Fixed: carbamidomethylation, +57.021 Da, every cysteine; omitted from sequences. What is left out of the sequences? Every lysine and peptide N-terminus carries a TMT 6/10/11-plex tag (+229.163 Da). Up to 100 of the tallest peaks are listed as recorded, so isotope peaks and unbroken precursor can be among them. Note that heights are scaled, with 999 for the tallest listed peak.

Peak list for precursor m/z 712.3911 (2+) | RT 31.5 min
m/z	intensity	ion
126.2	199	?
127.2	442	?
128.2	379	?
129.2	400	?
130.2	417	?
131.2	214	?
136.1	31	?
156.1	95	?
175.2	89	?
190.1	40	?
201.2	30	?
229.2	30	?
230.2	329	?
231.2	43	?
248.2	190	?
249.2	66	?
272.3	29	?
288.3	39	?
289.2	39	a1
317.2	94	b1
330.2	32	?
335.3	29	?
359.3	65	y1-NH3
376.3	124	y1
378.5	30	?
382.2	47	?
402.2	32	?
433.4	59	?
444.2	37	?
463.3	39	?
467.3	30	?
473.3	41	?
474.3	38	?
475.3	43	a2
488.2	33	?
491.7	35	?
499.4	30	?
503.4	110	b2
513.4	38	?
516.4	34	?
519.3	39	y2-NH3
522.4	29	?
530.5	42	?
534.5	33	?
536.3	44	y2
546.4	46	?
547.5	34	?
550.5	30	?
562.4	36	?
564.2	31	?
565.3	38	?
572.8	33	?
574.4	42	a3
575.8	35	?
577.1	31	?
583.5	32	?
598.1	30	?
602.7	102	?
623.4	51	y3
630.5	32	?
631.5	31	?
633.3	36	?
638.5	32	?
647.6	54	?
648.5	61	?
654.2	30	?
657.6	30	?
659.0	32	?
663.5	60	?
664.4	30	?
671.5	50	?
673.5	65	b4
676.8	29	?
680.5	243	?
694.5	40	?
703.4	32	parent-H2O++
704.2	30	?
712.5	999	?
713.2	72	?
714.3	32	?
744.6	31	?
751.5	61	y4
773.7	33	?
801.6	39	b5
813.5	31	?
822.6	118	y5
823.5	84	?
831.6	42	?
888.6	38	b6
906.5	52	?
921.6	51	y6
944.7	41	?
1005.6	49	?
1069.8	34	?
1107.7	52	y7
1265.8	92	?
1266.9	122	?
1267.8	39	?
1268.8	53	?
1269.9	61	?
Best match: SWVAQSCK
Estimated probability: 0.99
Formula: C57[13C]8H104N14[15N]2O17S
Share of listed intensity explained: 14%
Backbone bonds with an ion: 7 of 7
Protein's organism: Homo sapiens
Order not shown by the fragments: none

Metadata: Species sampled: Homo sapiens. Proteins were subjected to digestion with trypsin. Precursors were fragmented using HCD; instrument: Orbitrap Fusion. The fragment scans are low resolution (about ±0.5 m/z).